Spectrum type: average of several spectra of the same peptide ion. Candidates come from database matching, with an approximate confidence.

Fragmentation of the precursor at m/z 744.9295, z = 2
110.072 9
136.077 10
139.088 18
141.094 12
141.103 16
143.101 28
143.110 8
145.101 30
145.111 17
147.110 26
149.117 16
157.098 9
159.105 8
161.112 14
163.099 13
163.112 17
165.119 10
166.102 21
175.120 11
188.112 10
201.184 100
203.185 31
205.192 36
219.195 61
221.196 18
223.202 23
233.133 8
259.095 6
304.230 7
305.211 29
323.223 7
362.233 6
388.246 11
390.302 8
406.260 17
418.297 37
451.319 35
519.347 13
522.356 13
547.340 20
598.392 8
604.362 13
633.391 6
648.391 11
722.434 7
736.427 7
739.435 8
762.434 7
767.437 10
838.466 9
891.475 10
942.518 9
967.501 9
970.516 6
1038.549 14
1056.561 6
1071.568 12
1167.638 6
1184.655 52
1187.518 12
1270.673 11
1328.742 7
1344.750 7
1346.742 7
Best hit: [iTRAQ8plex]-LEGYAEAK[iTRAQ8plex], probability 99%
Modifications: an iTRAQ 8-plex tag on the N-terminus and an iTRAQ 8-plex tag on K8 | Chemical formula: C53[13C]14H109N15[15N]2O20 | Monoisotopic mass: 1487.8445 Da | Intensity explained: 26% | From protein: Valine--tRNA ligase (valS, P07118) | Residues: 931-938 | Taxon: Escherichia coli
Assigned peaks:
136.077,Y immonium
305.211,tag ion
390.302,a1
418.297,b1
451.319,y1
519.347,a2
522.356,y2
547.340,b2
604.362,b3
633.391,y3-H2O
722.434,y4
736.427,precursor-NH3^2+
739.435,a4
767.437,b4
838.466,b5
942.518,y6
967.501,b6
1038.549,b7
1071.568,y7

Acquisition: Taxon: Escherichia coli. Fragmentation by HCD.